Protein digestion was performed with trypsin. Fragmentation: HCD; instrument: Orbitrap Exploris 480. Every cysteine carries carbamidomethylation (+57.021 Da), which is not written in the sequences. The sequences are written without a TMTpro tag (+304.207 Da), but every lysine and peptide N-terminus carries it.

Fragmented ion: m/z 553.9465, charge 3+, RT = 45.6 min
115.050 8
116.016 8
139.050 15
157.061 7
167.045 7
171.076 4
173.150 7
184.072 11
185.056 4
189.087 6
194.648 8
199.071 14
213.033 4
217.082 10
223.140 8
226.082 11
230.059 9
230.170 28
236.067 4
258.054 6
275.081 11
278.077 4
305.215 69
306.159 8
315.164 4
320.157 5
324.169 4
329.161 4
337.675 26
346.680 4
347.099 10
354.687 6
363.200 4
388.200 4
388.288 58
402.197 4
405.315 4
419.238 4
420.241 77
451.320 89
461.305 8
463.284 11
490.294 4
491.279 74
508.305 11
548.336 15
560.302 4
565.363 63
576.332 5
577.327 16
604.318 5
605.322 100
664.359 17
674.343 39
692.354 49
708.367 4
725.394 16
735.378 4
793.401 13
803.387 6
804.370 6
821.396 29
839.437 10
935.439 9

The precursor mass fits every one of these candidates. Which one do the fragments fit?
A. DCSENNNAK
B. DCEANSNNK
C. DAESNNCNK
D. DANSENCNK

Choice D (DANSENCNK). b and y ions matched to peaks: 2 for A, 3 for B, 9 for C and 11 for D.

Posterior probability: 99%
Peak identities:
* 605.322 = b3
* 451.320 = y1
* 420.241 = b1
* 491.279 = b2
* 305.215 = tag ion
* 565.363 = y2
* 692.354 = b4
* 674.343 = b4-H2O
* 821.396 = b5
* 664.359 = a4
* 577.327 = a3
* 725.394 = y3
* 548.336 = y2-NH3
* 199.071 = int SE-H2O
* 793.401 = a5
* 275.081 = int NC
* 463.284 = a2
* 217.082 = int SE
* 839.437 = y4
* 935.439 = b6
* 804.370 = b5-NH3
* 803.387 = b5-H2O
* 354.687 = y3-NH3^2+
* 189.087 = int SE-CO
* 708.367 = y3-NH3
* 363.200 = y3^2+